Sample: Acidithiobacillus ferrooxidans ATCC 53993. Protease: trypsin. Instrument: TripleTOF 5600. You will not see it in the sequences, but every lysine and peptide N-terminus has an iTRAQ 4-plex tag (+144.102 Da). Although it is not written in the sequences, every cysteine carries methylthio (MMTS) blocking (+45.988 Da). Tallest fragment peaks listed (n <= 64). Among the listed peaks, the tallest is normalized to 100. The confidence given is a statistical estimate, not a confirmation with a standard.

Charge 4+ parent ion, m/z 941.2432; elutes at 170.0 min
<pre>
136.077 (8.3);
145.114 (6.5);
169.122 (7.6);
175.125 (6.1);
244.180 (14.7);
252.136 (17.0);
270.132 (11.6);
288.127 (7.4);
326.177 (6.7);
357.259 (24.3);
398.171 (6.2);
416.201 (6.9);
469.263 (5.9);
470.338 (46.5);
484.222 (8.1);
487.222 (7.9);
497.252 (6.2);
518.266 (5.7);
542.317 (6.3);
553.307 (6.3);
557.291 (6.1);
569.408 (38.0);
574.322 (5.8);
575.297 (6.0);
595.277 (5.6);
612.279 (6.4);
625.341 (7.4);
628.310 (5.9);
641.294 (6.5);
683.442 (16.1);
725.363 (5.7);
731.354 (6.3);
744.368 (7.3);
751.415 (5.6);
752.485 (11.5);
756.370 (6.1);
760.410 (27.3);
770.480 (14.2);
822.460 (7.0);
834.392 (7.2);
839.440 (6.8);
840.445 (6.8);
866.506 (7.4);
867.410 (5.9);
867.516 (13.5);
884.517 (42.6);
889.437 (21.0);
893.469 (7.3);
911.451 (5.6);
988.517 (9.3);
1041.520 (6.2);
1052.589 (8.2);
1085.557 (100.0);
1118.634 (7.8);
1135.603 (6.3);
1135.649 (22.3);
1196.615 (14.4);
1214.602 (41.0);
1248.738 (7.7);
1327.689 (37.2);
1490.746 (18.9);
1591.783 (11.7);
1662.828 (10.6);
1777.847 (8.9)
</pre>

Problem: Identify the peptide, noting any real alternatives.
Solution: VILVNSNPATIMTDAQTADATYIEPVEWQTVAR
Estimated probability: 90%
Other contenders: none in contention

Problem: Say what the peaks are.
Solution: Imm-Y = 136.077 | b1+ = 244.180 | b2+ = 357.259 | b3+ = 470.338 | y5-NH3+ = 557.291 | b4+ = 569.408 | y5+ = 574.322 | b5+ = 683.442 | b6-H2O+ = 752.485 | y6+ = 760.410 | b6+ = 770.480 | b7-H2O+ = 866.506 | b7-NH3+ = 867.516 | b7+ = 884.517 | y7+ = 889.437 | y8+ = 988.517 | b9+ = 1052.589 | y9+ = 1085.557 | b10-H2O+ = 1135.649 | y10-H2O+ = 1196.615 | y10+ = 1214.602 | b11-H2O+ = 1248.738 | y11+ = 1327.689 | y12+ = 1490.746 | y13+ = 1591.783 | y14+ = 1662.828 | y15+ = 1777.847

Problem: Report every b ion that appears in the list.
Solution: b1, b2, b3, b4, b5, b6, b7 and b9.

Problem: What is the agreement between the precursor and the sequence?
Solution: Theory gives m/z 941.2349; the error is then +8.8 ppm.

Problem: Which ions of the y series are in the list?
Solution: y5, y6, y7, y8, y9, y10, y11, y12, y13, y14 and y15.